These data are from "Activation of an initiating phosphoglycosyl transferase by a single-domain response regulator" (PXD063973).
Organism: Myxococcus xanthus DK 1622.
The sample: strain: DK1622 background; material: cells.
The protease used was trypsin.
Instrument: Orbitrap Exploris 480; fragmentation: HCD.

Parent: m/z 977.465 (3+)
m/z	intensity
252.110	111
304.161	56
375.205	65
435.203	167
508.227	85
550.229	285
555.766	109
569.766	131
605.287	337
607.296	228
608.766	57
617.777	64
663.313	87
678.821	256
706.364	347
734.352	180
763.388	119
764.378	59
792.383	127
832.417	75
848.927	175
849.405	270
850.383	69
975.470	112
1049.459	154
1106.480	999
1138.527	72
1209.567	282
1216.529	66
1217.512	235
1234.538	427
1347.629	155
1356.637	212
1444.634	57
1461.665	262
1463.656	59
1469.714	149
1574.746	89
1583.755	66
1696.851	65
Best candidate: NHQGAVVGPDYAFLNLQGAEDAIDMER
Estimated confidence: 99%
Other candidates: nothing close
Chemical formula: C126H192N36O43S | Theoretical neutral mass: 2929.3665 Da | Matched intensity: 91% | Bonds covered: 19 of 26 | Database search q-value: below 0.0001 | Protein match: Immunity MXAN-0049 protein domain-containing protein (MXAN_0046, Q1DG94) | Protein's organism: Myxococcus xanthus
Annotation: 304.161 (y2+); 435.203 (y3+); 550.229 (y4+); 663.313 (y5+); 734.352 (y6+); 1049.459 (y9+); 1106.480 (y10+); 1234.538 (y11+); 617.777 (y11++); 1347.629 (y12+); 1461.665 (y13+); 1574.746 (y14+); 252.110 (b2+); 508.227 (b5+); 607.296 (b6+); 706.364 (b7+); 763.388 (b8+); 975.470 (b10+); 1138.527 (b11+); 569.766 (b11++); 1209.567 (b12+); 605.287 (b12++); 1356.637 (b13+); 678.821 (b13++); 1469.714 (b14+); 1583.755 (b15+); 792.383 (b15++); 1696.851 (b16+); 848.927 (b16++); 1216.529 (y11-H2O+); 1217.512 (y11-NH3+); 608.766 (y11-H2O++); 1444.634 (y13-NH3+); 375.205 (int. FLN)